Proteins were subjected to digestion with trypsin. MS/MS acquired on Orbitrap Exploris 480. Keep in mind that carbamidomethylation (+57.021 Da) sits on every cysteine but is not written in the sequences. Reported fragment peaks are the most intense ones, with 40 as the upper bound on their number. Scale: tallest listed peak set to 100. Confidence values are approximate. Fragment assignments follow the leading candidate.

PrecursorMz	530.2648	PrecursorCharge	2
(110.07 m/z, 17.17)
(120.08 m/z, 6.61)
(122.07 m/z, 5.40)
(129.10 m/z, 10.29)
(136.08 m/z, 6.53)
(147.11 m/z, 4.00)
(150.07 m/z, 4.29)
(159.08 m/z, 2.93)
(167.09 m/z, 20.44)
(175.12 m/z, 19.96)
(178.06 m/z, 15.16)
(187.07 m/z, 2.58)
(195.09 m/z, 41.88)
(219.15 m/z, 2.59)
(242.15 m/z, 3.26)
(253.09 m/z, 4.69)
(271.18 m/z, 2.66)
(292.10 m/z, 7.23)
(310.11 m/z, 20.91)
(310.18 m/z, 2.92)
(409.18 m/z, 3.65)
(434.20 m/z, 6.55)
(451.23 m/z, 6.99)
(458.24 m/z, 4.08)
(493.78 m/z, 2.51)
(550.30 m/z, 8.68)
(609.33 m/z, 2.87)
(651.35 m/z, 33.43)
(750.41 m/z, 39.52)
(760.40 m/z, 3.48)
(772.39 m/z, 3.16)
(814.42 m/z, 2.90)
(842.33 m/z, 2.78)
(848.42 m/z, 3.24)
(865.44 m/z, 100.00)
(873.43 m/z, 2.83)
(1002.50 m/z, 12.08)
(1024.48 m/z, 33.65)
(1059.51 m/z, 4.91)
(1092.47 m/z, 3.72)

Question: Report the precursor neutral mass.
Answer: 1058.515 Da, from (m/z − 1.00728) × 2.

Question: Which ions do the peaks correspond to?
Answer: y1 +R 175.12, y3 +FE 451.23, y4 +V 550.30, y5 +T 651.35, y6 +V 750.41, y7 +D 865.44, y8 +H 1002.50, b2 +GH 195.09, b3 +D 310.11, b4 +V 409.18, y3-17 434.20, y7-17 848.42, b3-18 292.10, a2 167.09, p 1059.51, int(HD) 253.09, H immonium 110.07, F immonium 120.08

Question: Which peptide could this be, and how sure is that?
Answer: GHDVTVFER 0.99

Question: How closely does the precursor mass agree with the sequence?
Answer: Against the calculated m/z of 530.2645, the error is +0.5 ppm.

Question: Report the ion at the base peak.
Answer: The signal at m/z 865.44 is annotated y7: the last 7 residues (DVTVFER), charge 1+.

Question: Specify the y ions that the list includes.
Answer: y1, y3, y4, y5, y6, y7 and y8.